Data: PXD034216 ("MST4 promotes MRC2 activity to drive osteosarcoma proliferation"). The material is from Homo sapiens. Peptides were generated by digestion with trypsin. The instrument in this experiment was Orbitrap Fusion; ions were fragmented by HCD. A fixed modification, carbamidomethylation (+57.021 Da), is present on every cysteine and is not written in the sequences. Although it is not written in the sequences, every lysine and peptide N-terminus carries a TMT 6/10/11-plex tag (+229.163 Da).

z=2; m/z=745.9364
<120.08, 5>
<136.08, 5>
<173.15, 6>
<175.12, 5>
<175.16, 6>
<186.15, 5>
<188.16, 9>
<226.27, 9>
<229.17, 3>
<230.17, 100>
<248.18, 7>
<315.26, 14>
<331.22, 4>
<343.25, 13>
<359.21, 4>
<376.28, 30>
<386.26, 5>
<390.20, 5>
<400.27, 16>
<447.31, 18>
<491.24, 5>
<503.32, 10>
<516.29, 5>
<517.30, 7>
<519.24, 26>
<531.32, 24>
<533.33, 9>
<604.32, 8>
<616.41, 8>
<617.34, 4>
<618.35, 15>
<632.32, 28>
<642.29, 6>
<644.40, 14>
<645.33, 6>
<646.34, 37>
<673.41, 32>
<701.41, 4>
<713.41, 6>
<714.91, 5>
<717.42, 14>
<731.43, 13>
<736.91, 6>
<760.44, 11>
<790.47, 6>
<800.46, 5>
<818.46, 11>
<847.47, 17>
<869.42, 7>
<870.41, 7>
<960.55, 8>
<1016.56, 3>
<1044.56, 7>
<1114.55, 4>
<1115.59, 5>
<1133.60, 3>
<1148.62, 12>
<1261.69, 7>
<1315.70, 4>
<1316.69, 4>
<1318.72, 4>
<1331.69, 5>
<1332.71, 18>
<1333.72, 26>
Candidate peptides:
#1 LGMISSPEAK: confident, 99%
Modified residues: only the fixed ones
Theoretical neutral mass: 1489.8580 Da
Precursor mass error: +0.2 ppm
From protein: Nesprin-2 (SYNE2, Q8WXH0)
Location: 3317-3326
Explained peaks: intact tag = 230.17, a1 = 315.26, b1 = 343.25, y1 = 376.28, b2 = 400.27, y2 = 447.31, a3 = 503.32, b3 = 531.32, a4 = 616.41, b4 = 644.40, y4 = 673.41, b5 = 731.43, y5 = 760.44, a6 = 790.47, b6 = 818.46, y6 = 847.47, y7 = 960.55, a8 = 1016.56, b8 = 1044.56, b9 = 1115.59, y9 = 1148.62